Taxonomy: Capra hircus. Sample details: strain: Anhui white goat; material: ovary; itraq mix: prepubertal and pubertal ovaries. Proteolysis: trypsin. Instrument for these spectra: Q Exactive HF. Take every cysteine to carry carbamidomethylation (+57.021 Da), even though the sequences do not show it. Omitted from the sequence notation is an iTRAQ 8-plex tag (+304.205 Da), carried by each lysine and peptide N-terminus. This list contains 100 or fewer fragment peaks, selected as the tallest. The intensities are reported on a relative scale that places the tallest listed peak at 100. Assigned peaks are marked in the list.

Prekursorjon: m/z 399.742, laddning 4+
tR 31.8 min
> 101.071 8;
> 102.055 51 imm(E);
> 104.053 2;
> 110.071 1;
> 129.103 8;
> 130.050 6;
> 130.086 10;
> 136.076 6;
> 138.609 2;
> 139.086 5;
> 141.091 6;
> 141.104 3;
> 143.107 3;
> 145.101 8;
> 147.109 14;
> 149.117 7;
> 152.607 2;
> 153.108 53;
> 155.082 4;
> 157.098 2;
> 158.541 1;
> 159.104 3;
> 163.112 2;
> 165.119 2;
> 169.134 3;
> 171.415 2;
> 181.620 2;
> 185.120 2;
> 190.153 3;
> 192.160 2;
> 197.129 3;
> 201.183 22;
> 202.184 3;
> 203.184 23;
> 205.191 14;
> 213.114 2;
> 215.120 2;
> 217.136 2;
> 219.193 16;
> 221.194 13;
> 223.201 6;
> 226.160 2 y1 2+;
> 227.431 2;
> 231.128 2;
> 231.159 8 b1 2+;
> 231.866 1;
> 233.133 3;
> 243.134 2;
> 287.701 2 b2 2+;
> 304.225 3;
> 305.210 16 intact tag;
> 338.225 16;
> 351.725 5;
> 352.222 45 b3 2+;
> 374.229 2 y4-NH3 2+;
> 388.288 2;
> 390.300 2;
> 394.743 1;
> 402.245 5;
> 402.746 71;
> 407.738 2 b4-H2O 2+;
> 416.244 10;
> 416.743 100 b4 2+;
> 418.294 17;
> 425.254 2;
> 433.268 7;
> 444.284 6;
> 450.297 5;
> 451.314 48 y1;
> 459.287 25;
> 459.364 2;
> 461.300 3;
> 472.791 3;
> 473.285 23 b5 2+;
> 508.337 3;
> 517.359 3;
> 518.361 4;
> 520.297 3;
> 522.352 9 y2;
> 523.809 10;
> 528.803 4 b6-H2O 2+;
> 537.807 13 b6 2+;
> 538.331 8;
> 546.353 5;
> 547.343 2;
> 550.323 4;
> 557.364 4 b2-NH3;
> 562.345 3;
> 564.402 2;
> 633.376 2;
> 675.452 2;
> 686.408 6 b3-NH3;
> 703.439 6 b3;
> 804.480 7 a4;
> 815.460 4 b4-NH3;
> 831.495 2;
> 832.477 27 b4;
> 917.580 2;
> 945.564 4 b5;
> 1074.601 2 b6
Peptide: RLEELEAK
Estimated confidence: 0.99
Mods: only the fixed ones | Formula: C56[13C]14H122N18[15N]2O21 | Monoisotopic mass: 1594.9504 Da | Explained intensity: 42% | Cleavages seen: 7 of 7 | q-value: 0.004 | Source protein: Eukaryotic translation initiation factor 5B (EIF5B, A0A452GAM7)